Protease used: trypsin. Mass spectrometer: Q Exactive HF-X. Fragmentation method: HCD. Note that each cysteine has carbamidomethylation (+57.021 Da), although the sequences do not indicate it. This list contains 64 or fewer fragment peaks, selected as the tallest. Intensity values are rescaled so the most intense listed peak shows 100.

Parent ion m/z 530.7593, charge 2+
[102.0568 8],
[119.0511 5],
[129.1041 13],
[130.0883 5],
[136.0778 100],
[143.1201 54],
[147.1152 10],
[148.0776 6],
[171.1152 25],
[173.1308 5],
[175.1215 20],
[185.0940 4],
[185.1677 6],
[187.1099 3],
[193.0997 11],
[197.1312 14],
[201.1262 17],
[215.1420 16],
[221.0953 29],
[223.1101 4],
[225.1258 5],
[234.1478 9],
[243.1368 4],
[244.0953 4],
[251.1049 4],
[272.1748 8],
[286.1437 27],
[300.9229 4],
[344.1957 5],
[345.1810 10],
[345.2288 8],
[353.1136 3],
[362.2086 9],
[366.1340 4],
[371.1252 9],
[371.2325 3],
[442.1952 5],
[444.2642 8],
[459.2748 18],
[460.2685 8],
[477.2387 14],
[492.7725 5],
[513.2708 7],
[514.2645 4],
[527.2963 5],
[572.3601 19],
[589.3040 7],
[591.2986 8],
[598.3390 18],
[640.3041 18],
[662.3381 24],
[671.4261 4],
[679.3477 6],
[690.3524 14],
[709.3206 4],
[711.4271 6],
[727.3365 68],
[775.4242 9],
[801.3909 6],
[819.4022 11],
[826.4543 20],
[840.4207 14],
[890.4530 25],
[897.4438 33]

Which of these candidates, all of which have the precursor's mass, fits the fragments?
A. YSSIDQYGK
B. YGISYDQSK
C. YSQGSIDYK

Option B. A count of matched b and y ions gives 3 for A, 9 for B and 3 for C.

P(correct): 99%
Fragment assignments: imm. Y at 136.08; y6+ at 727.34; y8+ at 897.44; b2+ at 221.10; y5+ at 640.30; y4+ at 477.24; y7+ at 840.42; y1-H2O+ at 129.10; a2+ at 193.10; y1+ at 147.12; y3-NH3+ at 345.18; y3+ at 362.21; y2+ at 234.15; y1-NH3+ at 130.09; y3-H2O+ at 344.20; int SYD at 366.13; y6-H2O+ at 709.32
Probably co-isolated: AVDIAM[Oxidation]TAPR, charge 2, m/z 530.79; its peaks: b2+ at 171.12; y1+ at 175.12; y2+ at 272.17; b3+ at 286.14; y4+ at 444.26; y5+ at 591.30; y6+ at 662.34; y7+ at 775.42; y8+ at 890.45